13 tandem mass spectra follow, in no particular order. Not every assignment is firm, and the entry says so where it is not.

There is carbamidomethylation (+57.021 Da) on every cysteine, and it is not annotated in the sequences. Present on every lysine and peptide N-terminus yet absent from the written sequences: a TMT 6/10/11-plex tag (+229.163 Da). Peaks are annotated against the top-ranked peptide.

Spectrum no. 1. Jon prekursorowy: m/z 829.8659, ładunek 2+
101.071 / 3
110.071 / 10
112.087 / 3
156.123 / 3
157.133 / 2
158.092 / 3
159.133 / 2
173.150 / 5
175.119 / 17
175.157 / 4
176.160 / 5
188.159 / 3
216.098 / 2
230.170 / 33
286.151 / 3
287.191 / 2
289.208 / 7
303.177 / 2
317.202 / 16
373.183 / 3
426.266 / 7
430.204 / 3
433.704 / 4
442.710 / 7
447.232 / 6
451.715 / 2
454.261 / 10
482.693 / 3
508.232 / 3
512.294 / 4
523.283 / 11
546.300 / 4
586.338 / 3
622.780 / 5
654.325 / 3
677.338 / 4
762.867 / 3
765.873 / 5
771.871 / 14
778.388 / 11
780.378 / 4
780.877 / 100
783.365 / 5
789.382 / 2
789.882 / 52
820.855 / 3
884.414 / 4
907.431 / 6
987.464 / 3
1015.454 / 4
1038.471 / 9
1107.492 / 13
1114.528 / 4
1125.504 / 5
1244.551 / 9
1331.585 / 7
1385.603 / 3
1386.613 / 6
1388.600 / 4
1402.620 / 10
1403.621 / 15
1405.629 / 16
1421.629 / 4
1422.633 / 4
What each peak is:
| m/z | ion |
|---|---|
| 175.12 | y1 |
| 303.18 | y2 |
| 447.23 | y4 |
| 546.30 | y5 |
| 677.34 | y6 |
| 778.39 | y7 |
| 907.43 | y8 |
| 1038.47 | y9 |
| 317.20 | b1 |
| 454.26 | b2 |
| 158.09 | y1-NH3 |
| 286.15 | y2-NH3 |
| 373.18 | y3-NH3 |
| 430.20 | y4-NH3 |
| 1107.49 | y10-H3PO4 |
| 1244.55 | y11-H3PO4 |
| 622.78 | y11-H3PO4++ |
| 523.28 | b3-H3PO4 |
| 654.33 | b4-H3PO4 |
| 783.37 | b5-H3PO4 |
| 884.41 | b6-H3PO4 |
| 442.71 | b6-H3PO4++ |
| 482.69 | b6-H2O++ |
| 1015.45 | b7-H3PO4 |
| 508.23 | b7-H3PO4++ |
| 1114.53 | b8-H3PO4 |
| 289.21 | a1 |
| 426.27 | a2 |
| 780.88 | precursor-H3PO4++ |
| 820.86 | precursor-H2O++ |
| 216.10 | internal SQ |
| 101.07 | imm(Q) |
| 110.07 | imm(H) |
| 112.09 | imm(R-NH3) |
| 230.17 | cleaved tag |
Possible peptides:
1. SHS[Phospho]METMVGSQR [almost certain]
Residues the ladder does not order: G9-S10

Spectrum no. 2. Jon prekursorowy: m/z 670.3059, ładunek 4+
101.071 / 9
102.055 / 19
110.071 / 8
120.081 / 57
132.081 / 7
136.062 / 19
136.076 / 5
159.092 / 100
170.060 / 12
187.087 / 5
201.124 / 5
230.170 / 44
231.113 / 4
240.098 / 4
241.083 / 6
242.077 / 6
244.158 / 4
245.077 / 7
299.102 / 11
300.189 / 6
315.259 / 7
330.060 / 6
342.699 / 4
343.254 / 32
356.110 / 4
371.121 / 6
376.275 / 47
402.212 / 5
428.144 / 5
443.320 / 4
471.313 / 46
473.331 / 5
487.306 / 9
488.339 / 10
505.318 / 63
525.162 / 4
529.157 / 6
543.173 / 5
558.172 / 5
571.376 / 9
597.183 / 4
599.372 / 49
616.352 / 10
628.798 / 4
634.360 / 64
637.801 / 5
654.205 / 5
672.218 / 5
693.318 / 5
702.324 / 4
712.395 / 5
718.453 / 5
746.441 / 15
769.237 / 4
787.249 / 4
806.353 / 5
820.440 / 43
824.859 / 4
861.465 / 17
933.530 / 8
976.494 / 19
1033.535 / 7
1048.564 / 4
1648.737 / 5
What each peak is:
| m/z | ion |
|---|---|
| 376.28 | y1 |
| 505.32 | y2 |
| 634.36 | y3 |
| 820.44 | y4 |
| 933.53 | y5 |
| 343.25 | b1 |
| 471.31 | b2 |
| 599.37 | b3 |
| 746.44 | b4 |
| 861.47 | b5 |
| 976.49 | b6 |
| 487.31 | y2-H2O |
| 244.16 | y2-H2O++ |
| 616.35 | y3-H2O |
| 402.21 | y4-NH3++ |
| 702.32 | y9-H2O++ |
| 315.26 | a1 |
| 443.32 | a2 |
| 571.38 | a3 |
| 245.08 | internal DE |
| 101.07 | imm(Q) |
| 102.06 | imm(E) |
| 120.08 | imm(F) |
| 159.09 | imm(W) |
| 230.17 | cleaved tag |
Possible peptides:
1. IQQFDDGGS[Phospho]DEEDIWEEK [almost certain]
Residues the ladder does not order: G7-D13

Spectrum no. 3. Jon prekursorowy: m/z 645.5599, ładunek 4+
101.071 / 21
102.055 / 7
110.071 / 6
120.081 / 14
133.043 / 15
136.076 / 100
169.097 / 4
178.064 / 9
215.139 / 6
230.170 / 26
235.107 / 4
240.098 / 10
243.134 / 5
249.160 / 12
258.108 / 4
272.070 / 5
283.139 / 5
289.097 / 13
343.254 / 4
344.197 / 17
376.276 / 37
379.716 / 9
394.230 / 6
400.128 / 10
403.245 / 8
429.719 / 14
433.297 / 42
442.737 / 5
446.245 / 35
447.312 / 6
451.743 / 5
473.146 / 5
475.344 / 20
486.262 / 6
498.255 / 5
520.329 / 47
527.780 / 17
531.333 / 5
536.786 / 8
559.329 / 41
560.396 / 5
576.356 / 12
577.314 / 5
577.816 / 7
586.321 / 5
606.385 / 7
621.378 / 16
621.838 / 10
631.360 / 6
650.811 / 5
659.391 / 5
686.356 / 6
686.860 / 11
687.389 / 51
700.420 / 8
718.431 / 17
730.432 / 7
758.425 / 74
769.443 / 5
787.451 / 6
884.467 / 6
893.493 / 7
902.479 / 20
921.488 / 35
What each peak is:
| m/z | ion |
|---|---|
| 376.28 | y1 |
| 433.30 | y2 |
| 520.33 | y3 |
| 621.38 | y4 |
| 718.43 | y5 |
| 446.25 | b2 |
| 559.33 | b3 |
| 687.39 | b4 |
| 758.43 | b5 |
| 921.49 | b6 |
| 700.42 | y5-H2O |
| 787.45 | y6-H3PO4 |
| 394.23 | y6-H3PO4++ |
| 902.48 | y7-H3PO4 |
| 451.74 | y7-H3PO4++ |
| 531.33 | a3 |
| 659.39 | a4 |
| 730.43 | a5 |
| 893.49 | a6 |
| 215.14 | internal EL-CO |
| 235.11 | internal AY |
| 240.10 | internal EQ-H2O |
| 243.13 | internal EL |
| 258.11 | internal EQ |
| 289.10 | internal QC |
| 101.07 | imm(Q) |
| 102.06 | imm(E) |
| 133.04 | imm(C(cam)) |
| 136.08 | imm(Y) |
| 230.17 | cleaved tag |
Possible peptides:
1. SELQAYIEQCQDS[Phospho]PTSGK [almost certain]
Residues the ladder does not order: S1-E2, I7-S13

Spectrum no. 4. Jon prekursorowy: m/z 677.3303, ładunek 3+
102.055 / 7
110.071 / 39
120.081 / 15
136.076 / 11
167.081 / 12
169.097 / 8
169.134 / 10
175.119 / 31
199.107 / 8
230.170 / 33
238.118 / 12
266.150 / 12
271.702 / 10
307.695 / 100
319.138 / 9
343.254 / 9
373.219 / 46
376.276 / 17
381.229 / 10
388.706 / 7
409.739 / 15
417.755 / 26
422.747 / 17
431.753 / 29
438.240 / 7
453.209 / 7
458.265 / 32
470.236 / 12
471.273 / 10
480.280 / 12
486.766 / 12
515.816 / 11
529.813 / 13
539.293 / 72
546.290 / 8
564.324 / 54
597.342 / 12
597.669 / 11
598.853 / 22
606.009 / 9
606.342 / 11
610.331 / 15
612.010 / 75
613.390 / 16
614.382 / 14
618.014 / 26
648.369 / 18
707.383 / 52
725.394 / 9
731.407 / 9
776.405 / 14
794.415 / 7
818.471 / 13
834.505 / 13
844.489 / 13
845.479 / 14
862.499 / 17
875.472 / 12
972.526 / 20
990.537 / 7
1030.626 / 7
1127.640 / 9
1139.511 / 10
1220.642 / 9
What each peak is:
| m/z | ion |
|---|---|
| 175.12 | y1 |
| 373.22 | y3 |
| 319.14 | y5++ |
| 614.38 | b3 |
| 307.70 | b3++ |
| 381.23 | b4++ |
| 862.50 | b5 |
| 431.75 | b5++ |
| 480.28 | b6++ |
| 529.81 | b7++ |
| 539.29 | y5-H3PO4 |
| 610.33 | y6-H3PO4 |
| 707.38 | y7-H3PO4 |
| 844.49 | b5-H2O |
| 845.48 | b5-NH3 |
| 422.75 | b5-H2O++ |
| 471.27 | b6-H2O++ |
| 1127.64 | b8-H3PO4 |
| 564.32 | b8-H3PO4++ |
| 648.37 | b10-H3PO4++ |
| 834.51 | a5 |
| 169.10 | internal PA |
| 199.11 | internal TP |
| 266.15 | internal PAP |
| 120.08 | imm(F) |
| 230.17 | cleaved tag |
Possible peptides:
1. RIDFTPVS[Phospho]PAPS[Phospho]PTR [highly likely]
2. RIDFT[Phospho]PVSPAPS[Phospho]PTR [less likely]
Residues the ladder does not order: R1-D3, S8-A10, P11-S12, P13-T14

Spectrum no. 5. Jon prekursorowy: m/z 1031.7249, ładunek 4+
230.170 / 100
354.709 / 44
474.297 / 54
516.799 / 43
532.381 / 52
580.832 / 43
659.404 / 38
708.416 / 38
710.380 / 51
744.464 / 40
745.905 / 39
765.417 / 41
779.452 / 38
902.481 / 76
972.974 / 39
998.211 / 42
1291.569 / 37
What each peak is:
| m/z | ion |
|---|---|
| 532.38 | y2 |
| 744.46 | y4 |
| 474.30 | b2 |
| 708.42 | b4 |
| 354.71 | b4++ |
| 779.45 | b5 |
| 516.80 | b8++ |
| 580.83 | b9++ |
| 710.38 | b11++ |
| 745.91 | b12++ |
Possible peptides:
1. MLPHAPGVQMQAIPEDAVHEDS[Phospho]GDEDGEDPDKR [highly likely]
Residues the ladder does not order: M1-L2, P3-H4, P6-V8, M10-Q11, I13-D29, P30-D31, K32-R33

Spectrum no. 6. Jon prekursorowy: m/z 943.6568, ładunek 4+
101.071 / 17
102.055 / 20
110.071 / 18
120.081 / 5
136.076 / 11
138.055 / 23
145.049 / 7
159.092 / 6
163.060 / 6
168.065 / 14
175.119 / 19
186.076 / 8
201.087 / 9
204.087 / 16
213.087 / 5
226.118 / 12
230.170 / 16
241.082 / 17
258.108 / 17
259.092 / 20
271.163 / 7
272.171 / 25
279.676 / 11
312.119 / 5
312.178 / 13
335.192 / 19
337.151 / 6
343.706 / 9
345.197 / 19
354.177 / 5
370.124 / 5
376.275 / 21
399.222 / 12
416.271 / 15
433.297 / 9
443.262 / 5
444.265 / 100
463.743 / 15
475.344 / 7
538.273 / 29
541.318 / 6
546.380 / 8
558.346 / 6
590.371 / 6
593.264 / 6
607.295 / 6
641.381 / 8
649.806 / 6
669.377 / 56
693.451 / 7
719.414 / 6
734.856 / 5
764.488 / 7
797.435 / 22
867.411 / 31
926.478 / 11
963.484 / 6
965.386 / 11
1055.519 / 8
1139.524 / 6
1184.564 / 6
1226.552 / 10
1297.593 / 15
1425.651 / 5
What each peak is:
| m/z | ion |
|---|---|
| 175.12 | y1 |
| 312.18 | y2 |
| 538.27 | y4 |
| 965.39 | y7 |
| 345.20 | b1 |
| 444.27 | b2 |
| 541.32 | b3 |
| 669.38 | b4 |
| 797.44 | b5 |
| 926.48 | b6 |
| 1055.52 | b7 |
| 1184.56 | b8 |
| 607.30 | y5-H3PO4 |
| 867.41 | y7-H3PO4 |
| 1139.52 | y10-H3PO4 |
| 1226.55 | y11-H3PO4 |
| 1297.59 | y12-H3PO4 |
| 1425.65 | y13-H3PO4 |
| 416.27 | a2 |
| 641.38 | a4 |
| 201.09 | internal EA |
| 226.12 | internal PQ |
| 241.08 | internal EE-H2O |
| 258.11 | internal QE |
| 259.09 | internal EE |
| 354.18 | internal PQQ |
| 101.07 | imm(Q) |
| 102.06 | imm(E) |
| 110.07 | imm(H) |
| 136.08 | imm(Y) |
| 159.09 | imm(W) |
| 230.17 | cleaved tag |
Possible peptides:
1. DVPQQEEEAEGNYQESWQASGSQPYS[Phospho]PEHR [almost certain]
Residues the ladder does not order: A9-Q23, P24-S26, P27-E28

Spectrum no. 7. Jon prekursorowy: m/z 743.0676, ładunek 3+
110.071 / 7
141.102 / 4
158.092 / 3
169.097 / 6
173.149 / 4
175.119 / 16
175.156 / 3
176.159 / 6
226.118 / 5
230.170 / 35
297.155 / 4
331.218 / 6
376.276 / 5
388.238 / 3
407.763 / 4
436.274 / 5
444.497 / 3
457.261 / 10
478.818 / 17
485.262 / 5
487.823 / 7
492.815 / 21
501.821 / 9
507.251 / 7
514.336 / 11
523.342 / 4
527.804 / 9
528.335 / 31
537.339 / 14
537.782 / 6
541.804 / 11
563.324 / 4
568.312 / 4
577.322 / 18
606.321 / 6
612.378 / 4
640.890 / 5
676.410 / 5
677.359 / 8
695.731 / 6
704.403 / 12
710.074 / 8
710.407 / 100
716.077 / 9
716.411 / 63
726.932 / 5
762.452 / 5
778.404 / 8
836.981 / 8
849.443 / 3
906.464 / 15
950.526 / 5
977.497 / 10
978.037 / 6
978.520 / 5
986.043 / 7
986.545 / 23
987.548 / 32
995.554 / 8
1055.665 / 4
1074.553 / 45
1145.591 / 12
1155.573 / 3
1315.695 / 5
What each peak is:
| m/z | ion |
|---|---|
| 175.12 | y1 |
| 507.25 | y5 |
| 606.32 | y6 |
| 677.36 | y7 |
| 778.40 | y8 |
| 849.44 | y9 |
| 906.46 | y10 |
| 977.50 | y11 |
| 1074.55 | y12 |
| 537.78 | y12++ |
| 1145.59 | y13 |
| 1315.70 | y15 |
| 836.98 | y16++ |
| 331.22 | b1 |
| 388.24 | b2 |
| 485.26 | b5++ |
| 541.80 | b6++ |
| 577.32 | b7++ |
| 158.09 | y1-NH3 |
| 457.26 | b3-H3PO4 |
| 407.76 | b4-H3PO4++ |
| 436.27 | b5-H3PO4++ |
| 492.82 | b6-H3PO4++ |
| 1055.67 | b7-H3PO4 |
| 528.34 | b7-H3PO4++ |
| 568.31 | b7-H2O++ |
| 612.38 | b9-H3PO4++ |
| 640.89 | b10-H3PO4++ |
| 676.41 | b11-H3PO4++ |
| 726.93 | b12-H3PO4++ |
| 762.45 | b13-H3PO4++ |
| 710.41 | precursor-H3PO4+++ |
| 141.10 | internal AP-CO |
| 169.10 | internal AP |
| 226.12 | internal PAG |
| 297.16 | internal APAG |
| 230.17 | cleaved tag |
Possible peptides:
1. TGS[Phospho]KGLAPAGATAVSTGSR [almost certain]
Residues the ladder does not order: S15-S18

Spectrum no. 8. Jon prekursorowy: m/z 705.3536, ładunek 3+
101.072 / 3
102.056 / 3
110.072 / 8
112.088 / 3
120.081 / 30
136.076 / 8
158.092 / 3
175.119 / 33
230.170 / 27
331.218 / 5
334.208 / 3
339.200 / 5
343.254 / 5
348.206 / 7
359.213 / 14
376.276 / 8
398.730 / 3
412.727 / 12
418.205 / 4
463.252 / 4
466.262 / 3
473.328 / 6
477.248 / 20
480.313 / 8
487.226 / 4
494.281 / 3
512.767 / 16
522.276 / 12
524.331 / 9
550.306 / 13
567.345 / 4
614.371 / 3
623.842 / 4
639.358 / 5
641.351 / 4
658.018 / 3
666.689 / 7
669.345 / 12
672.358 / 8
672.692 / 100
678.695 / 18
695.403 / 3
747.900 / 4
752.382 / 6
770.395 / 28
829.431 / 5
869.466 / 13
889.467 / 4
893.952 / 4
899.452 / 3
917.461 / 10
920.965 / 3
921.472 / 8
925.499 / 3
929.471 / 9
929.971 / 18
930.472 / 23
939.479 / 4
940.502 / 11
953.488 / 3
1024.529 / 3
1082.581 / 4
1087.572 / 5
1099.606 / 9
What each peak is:
| m/z | ion |
|---|---|
| 175.12 | y1 |
| 418.21 | y3 |
| 359.21 | b1 |
| 522.28 | b2 |
| 669.35 | b3 |
| 770.40 | b4 |
| 917.46 | b5 |
| 158.09 | y1-NH3 |
| 487.23 | y4-H3PO4 |
| 466.26 | y6-H3PO4++ |
| 1099.61 | y8-H3PO4 |
| 550.31 | y8-H3PO4++ |
| 623.84 | y9-H3PO4++ |
| 747.90 | y11-H3PO4++ |
| 829.43 | y12-H3PO4++ |
| 752.38 | b4-H2O |
| 899.45 | b5-H2O |
| 921.47 | b12-H3PO4++ |
| 331.22 | a1 |
| 494.28 | a2 |
| 641.35 | a3 |
| 889.47 | a5 |
| 672.69 | precursor-H3PO4+++ |
| 101.07 | imm(Q) |
| 102.06 | imm(E) |
| 112.09 | imm(R-NH3) |
| 120.08 | imm(F) |
| 136.08 | imm(Y) |
| 230.17 | cleaved tag |
Possible peptides:
1. EYFTFPASKS[Phospho]QDR [more likely than not]
2. EYFTFPAS[Phospho]KSQDR [less likely]

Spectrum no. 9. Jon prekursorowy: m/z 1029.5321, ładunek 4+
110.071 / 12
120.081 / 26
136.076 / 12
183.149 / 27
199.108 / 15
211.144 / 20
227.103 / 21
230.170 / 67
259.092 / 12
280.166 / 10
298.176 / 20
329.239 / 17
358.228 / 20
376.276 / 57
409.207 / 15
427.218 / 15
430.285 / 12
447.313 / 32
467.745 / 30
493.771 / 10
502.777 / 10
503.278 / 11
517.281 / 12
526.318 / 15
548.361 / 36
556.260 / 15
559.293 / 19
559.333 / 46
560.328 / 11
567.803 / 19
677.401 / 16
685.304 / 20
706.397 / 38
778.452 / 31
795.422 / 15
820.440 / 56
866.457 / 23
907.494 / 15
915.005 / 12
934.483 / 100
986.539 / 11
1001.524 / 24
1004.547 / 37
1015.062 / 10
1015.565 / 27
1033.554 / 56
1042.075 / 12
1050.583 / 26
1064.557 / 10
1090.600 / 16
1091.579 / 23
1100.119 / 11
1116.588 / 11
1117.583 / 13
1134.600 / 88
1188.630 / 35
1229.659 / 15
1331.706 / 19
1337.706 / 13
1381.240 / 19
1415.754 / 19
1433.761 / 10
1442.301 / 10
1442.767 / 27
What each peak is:
| m/z | ion |
|---|---|
| 376.28 | y1 |
| 447.31 | y2 |
| 548.36 | y3 |
| 677.40 | y4 |
| 778.45 | y5 |
| 907.49 | y6 |
| 1004.55 | y7 |
| 502.78 | y7++ |
| 1091.58 | y8 |
| 1188.63 | y9 |
| 329.24 | b1 |
| 430.29 | b2 |
| 559.33 | b3 |
| 706.40 | b4 |
| 820.44 | b5 |
| 934.48 | b6 |
| 1033.55 | b7 |
| 1134.60 | b8 |
| 986.54 | y7-H2O |
| 493.77 | y7-H2O++ |
| 915.01 | y13-H3PO4++ |
| 1015.06 | y15-H3PO4++ |
| 1050.58 | y16-H3PO4++ |
| 1100.12 | y17-H3PO4++ |
| 1116.59 | b8-H2O |
| 1117.58 | b8-NH3 |
| 183.15 | internal PL-CO |
| 199.11 | internal TP |
| 211.14 | internal PL |
| 227.10 | internal PE |
| 259.09 | internal EE |
| 280.17 | internal VTP-H2O |
| 298.18 | internal VTP |
| 427.22 | internal PLSE |
| 556.26 | internal PLSEE |
| 685.30 | internal PLSEEE |
| 120.08 | imm(F) |
| 230.17 | cleaved tag |
| 503.28 | y7++ M+1 |
Possible peptides:
1. VTEFNNVTPLSEEEVASIKDVS[Phospho]PSPETETAK [highly likely]
Residues the ladder does not order: P9-S22

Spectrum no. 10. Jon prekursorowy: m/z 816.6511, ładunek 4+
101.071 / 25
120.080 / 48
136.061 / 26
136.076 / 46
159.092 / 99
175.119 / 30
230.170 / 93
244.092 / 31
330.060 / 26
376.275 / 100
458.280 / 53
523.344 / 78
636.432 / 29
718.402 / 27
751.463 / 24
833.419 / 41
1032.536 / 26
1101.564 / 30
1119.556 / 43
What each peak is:
| m/z | ion |
|---|---|
| 376.28 | y1 |
| 523.34 | y2 |
| 636.43 | y3 |
| 751.46 | y4 |
| 458.28 | b2 |
| 718.40 | b4 |
| 833.42 | b5 |
| 1032.54 | b7 |
| 1119.56 | b8 |
| 244.09 | internal DQ |
| 101.07 | imm(Q) |
| 120.08 | imm(F) |
| 136.08 | imm(Y) |
| 159.09 | imm(W) |
| 230.17 | cleaved tag |
Possible peptides:
1. DLPYDQASWESEDVEIQDYDLFK [highly likely]
Residues the ladder does not order: D1-L2, P3-Y4, Q6-A7, W9-Y19

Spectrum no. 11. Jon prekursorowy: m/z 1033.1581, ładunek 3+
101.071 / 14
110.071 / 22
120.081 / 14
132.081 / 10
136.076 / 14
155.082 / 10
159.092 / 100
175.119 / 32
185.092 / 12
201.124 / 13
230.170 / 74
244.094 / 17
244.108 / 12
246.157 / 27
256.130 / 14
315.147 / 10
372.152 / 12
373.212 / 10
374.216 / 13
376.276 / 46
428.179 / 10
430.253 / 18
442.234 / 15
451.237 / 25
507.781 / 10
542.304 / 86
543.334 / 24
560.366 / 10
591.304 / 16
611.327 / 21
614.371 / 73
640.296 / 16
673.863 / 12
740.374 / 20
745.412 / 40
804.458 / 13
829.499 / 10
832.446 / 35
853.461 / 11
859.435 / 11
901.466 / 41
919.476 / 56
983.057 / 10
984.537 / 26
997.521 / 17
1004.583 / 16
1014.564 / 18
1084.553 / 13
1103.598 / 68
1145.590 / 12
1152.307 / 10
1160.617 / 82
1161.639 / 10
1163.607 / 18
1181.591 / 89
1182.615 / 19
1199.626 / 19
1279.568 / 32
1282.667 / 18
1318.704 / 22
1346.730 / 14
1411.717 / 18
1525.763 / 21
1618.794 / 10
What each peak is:
| m/z | ion |
|---|---|
| 175.12 | y1 |
| 246.16 | y2 |
| 374.22 | y3 |
| 542.30 | y5 |
| 1279.57 | y12 |
| 430.25 | b2 |
| 543.33 | b3 |
| 614.37 | b4 |
| 745.41 | b5 |
| 832.45 | b6 |
| 919.48 | b7 |
| 1103.60 | b9 |
| 1160.62 | b10 |
| 611.33 | y6-H3PO4 |
| 740.37 | y7-H3PO4 |
| 853.46 | y8-H3PO4 |
| 1181.59 | y12-H3PO4 |
| 591.30 | y12-H3PO4++ |
| 901.47 | b7-H2O |
| 185.09 | internal PS |
| 201.12 | internal SL |
| 244.09 | internal NE |
| 244.11 | internal GW |
| 315.15 | internal WQ |
| 372.15 | internal QNE |
| 101.07 | imm(Q) |
| 159.09 | imm(W) |
| 230.17 | cleaved tag |
Possible peptides:
1. AELAMSSLAGWQNETPSGSLES[Phospho]PAQAR [almost certain]
Residues the ladder does not order: A1-E2, L8-A9, W11-T15, P16-S22, P23-A24

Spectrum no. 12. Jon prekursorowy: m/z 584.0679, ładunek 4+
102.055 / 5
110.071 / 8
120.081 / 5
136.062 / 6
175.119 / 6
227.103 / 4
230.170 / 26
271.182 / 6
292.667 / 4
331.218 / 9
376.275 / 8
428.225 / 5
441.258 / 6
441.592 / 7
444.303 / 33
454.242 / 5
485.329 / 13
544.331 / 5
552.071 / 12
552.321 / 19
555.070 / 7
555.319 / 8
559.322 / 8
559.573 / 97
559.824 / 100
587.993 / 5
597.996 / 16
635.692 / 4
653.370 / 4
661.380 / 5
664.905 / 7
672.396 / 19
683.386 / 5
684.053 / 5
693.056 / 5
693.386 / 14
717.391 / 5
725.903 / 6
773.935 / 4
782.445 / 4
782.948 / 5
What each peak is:
| m/z | ion |
|---|---|
| 175.12 | y1 |
| 331.22 | b1 |
| 444.30 | b2 |
| 672.40 | b4 |
| 664.91 | b8++ |
| 428.23 | y4-H3PO4 |
| 292.67 | y5-H3PO4++ |
| 454.24 | y8-H3PO4++ |
| 661.38 | y10-H3PO4++ |
| 725.90 | y11-H3PO4++ |
| 782.45 | y12-H3PO4++ |
| 559.57 | precursor-H3PO4++++ |
| 544.33 | internal EGK |
| 102.06 | imm(E) |
| 230.17 | cleaved tag |
| 559.82 | precursor-H3PO4++++ M+1 |
| 782.95 | y12-H3PO4++ M+1 |
Possible peptides:
1. TLPMLEGKPPERPS[Phospho]SR [about even]
2. TLPMLEGKPPERPSS[Phospho]R [about even]

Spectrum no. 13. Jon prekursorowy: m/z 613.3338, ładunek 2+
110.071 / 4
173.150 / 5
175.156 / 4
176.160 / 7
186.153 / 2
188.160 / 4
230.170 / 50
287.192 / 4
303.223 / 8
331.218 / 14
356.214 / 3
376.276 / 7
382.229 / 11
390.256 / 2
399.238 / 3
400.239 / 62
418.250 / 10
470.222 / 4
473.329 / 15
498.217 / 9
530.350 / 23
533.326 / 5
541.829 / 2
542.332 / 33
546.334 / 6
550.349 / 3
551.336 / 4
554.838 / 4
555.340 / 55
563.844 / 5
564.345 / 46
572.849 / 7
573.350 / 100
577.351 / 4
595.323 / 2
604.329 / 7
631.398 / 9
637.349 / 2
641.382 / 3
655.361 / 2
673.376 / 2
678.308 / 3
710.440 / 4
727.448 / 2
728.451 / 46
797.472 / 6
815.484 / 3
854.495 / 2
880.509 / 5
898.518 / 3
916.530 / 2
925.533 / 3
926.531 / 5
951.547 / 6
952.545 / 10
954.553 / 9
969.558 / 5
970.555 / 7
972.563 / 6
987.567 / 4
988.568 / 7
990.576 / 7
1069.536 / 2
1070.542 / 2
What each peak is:
| m/z | ion |
|---|---|
| 376.28 | y1 |
| 473.33 | y2 |
| 530.35 | y3 |
| 631.40 | y4 |
| 728.45 | y5 |
| 331.22 | b1 |
| 498.22 | b2 |
| 710.44 | y5-H2O |
| 356.21 | y5-NH3++ |
| 797.47 | y6-H3PO4 |
| 399.24 | y6-H3PO4++ |
| 400.24 | b2-H3PO4 |
| 678.31 | b4-H2O |
| 655.36 | b5-H3PO4 |
| 303.22 | a1 |
| 470.22 | a2 |
| 564.35 | precursor-H3PO4++ |
| 604.33 | precursor-H2O++ |
| 230.17 | cleaved tag |
Possible peptides:
1. TS[Phospho]PTGPK [almost certain]
Residues the ladder does not order: none

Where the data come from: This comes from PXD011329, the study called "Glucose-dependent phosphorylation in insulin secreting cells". Sample: Rattus norvegicus. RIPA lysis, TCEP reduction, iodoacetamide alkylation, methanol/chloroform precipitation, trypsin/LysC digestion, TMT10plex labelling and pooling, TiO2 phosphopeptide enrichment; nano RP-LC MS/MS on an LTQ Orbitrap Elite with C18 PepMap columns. The protein sample was treated with trypsin for digestion. Instrument for these spectra: LTQ Orbitrap Elite.